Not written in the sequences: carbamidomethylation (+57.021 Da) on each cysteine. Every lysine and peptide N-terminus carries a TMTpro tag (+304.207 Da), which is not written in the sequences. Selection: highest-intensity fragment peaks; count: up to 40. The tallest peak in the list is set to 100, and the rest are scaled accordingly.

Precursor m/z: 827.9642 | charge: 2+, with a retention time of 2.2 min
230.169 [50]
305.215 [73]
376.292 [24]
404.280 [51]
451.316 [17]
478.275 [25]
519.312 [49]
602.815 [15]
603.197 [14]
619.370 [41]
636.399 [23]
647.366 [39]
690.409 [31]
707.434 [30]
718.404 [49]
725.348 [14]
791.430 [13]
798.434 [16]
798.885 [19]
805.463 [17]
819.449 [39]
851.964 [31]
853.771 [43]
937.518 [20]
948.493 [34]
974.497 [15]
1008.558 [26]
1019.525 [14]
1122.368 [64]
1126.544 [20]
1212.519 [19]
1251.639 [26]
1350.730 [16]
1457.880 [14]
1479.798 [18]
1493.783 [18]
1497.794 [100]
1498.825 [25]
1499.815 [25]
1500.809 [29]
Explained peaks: 451.32 = y1; 636.40 = y3; 707.43 = y4; 937.52 = y6; 1008.56 = y7; 1251.64 = y9; 404.28 = b1; 519.31 = b2; 647.37 = b3; 718.40 = b4; 819.45 = b5; 948.49 = b6; 1019.53 = b7; 690.41 = y4-NH3; 376.29 = a1; 619.37 = a3; 305.22 = cleaved tag
Best hit: VDQATEAGQK, confident, 99%
Calculated mass: 1653.9183 Da
Mass error: -2.7 ppm
Matched intensity: 48%
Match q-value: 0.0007
Protein: Adipogenesis regulatory factor (ADIRF, Q15847)
Residues: 32-41
Neutral mass: 1653.914 Da
Peptide ends: one end was not made by the enzyme
Order taken from the database: G8-Q9

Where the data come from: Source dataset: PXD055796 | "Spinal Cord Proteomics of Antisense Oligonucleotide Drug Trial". Taxonomy: Homo sapiens. Experimental condition: run type: fraction series; material: spinal cord tissue; extract: high-pH reversed-phase peptide fraction; fraction: 62. Digestion enzyme: trypsin. Which instrument and fragmentation? Orbitrap Astral and HCD.